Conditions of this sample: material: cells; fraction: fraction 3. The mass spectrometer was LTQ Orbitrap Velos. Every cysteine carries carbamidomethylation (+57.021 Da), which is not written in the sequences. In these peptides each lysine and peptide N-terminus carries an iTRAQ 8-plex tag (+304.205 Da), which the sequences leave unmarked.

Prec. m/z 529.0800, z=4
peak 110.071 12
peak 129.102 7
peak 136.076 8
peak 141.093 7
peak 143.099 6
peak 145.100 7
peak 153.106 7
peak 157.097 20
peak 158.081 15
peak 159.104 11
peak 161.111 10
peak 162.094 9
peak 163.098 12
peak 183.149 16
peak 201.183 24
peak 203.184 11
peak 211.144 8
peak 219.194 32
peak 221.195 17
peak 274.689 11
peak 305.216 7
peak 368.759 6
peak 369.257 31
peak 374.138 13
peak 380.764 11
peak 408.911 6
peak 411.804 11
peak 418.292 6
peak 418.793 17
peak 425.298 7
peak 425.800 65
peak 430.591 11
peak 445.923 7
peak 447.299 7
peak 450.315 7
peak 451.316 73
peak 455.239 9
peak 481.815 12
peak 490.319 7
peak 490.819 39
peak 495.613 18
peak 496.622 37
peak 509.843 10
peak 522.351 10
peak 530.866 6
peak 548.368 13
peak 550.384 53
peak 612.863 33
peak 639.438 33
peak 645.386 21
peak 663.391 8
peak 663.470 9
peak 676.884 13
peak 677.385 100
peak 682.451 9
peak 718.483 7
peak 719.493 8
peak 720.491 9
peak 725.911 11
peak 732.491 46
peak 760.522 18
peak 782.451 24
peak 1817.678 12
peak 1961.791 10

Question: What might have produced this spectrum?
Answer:
* KVGSPM[+15.9949]EPLVK (85%)
* KVGSP[+15.9949]MEPLVK (15%)
The peaks do not settle the modification site.

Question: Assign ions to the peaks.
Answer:
305.216	cleaved tag
369.257	b1++
374.138	internal-PM[+15.9949]E
380.764	y4++
418.793	b2++
447.299	b3++
451.316	y1
481.815	b4-H2O++
490.819	b4++
550.384	y2
612.863	b6++
663.470	y3
677.385	b7++
725.911	b8++
760.522	y4
782.451	b9++

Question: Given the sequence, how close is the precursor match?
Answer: The m/z calculates to 529.0759, so the error is +7.8 ppm.

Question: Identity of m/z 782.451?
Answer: Peak m/z 782.451 -> b9++: the first 9 residues (KVGSPMEPL), charge 2+.